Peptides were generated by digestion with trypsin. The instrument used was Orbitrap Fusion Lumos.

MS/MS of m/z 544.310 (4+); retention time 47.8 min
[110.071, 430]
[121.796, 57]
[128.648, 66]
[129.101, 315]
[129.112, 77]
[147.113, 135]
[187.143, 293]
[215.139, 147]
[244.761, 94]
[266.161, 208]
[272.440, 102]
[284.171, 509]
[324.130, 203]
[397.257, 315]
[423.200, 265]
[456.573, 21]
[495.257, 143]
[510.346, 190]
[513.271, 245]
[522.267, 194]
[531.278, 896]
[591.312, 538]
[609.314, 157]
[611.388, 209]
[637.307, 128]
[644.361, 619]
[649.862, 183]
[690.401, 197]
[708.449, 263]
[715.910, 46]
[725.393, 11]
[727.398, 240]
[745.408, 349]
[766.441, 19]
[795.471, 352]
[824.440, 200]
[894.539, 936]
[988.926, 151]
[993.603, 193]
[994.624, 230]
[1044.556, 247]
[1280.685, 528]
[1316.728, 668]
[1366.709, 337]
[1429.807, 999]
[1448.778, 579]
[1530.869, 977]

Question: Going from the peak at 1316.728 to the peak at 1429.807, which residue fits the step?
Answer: They sit 113.079 apart, and that matches leucine or isoleucine (L/I) (residue mass 113.084).

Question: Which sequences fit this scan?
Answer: KLDSSITIADHVVSPTLIHK 0.99

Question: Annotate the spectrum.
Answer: 147.11 y1, 284.17 y2, 397.26 y3, 611.39 y5, 795.47 y7, 894.54 y8, 993.60 y9, 1316.73 y12, 1429.81 y13, 1530.87 y14, 531.28 b5, 644.36 b6, 745.41 b7, 1044.56 b10, 591.31 b11^2, 1280.69 b12, 129.10 y1-18, 266.16 y2-18, 649.86 y12-18^2, 513.27 b5-18, 727.40 b7-18, 1448.78 b14-18, 824.44 b16-17^2, 187.14 IT-28 internal, 215.14 IT internal, 324.13 ADH internal, 423.20 ADHV internal, 110.07 immonium H

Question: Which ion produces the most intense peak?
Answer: The ion at m/z 1429.807 is y13, corresponding to the last 13 residues (IADHVVSPTLIHK), charge 1+.

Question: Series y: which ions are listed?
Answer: y1, y2, y3, y5, y7, y8, y9, y12, y13 and y14.